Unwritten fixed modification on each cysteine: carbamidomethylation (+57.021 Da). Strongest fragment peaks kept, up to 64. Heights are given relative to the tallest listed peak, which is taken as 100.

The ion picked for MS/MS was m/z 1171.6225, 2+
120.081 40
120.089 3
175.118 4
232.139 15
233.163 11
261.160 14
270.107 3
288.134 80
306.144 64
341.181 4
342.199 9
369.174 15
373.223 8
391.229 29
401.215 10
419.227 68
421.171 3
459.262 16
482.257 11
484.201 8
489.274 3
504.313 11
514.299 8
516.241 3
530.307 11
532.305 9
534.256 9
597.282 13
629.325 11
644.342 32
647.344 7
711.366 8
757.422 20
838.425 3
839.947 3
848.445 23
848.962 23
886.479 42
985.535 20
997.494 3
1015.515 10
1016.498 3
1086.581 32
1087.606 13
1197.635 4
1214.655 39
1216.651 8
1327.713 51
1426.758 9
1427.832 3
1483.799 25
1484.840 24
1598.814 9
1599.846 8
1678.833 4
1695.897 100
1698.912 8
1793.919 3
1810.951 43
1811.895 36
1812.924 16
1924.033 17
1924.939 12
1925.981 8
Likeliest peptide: GTFIIDPDGVIQTVEINAGGIGR - 99%
Mods: none
Bonds covered: 17 of 22
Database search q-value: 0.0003
Protein: Alkyl hydroperoxide reductase C (ahpC, P80239)
Organism: Bacillus subtilis
Observed mass: 2341.230 Da
Fragment annotation:
175.118: y1 +R
232.139: y2 +G
459.262: y5 +GGI
530.307: y6 +A
644.342: y7 +N
757.422: y8 +I
886.479: y9 +E
985.535: y10 +V
1086.581: y11 +T
1214.655: y12 +Q
1327.713: y13 +I
1483.799: y15 +GV
1598.814: y16 +D
1695.897: y17 +P
848.445: y17^2
1810.951: y18 +D
1924.033: y19 +I
306.144: b3 +GTF
419.227: b4 +I
532.305: b5 +I
647.344: b6 +D
1015.515: b10
1698.912: b16
1812.924: b17 +N
1197.635: y12-NH3
839.947: y17-NH3^2
1793.919: y18-NH3
288.134: b3-H2O
401.215: b4-H2O
514.299: b5-H2O
629.325: b6-H2O
997.494: b10-H2O
391.229: a4
504.313: a5
233.163: internal FI-CO
261.160: internal FI
270.107: internal PDG
342.199: internal IID
369.174: internal PDGV
482.257: internal PDGVI
120.081: immonium F

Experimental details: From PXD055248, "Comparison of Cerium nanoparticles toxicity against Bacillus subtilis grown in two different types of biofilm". Organism of origin: Bacillus subtilis. Recorded for this sample: strain: NCIB3610. Digest: trypsin. Recorded on Q Exactive.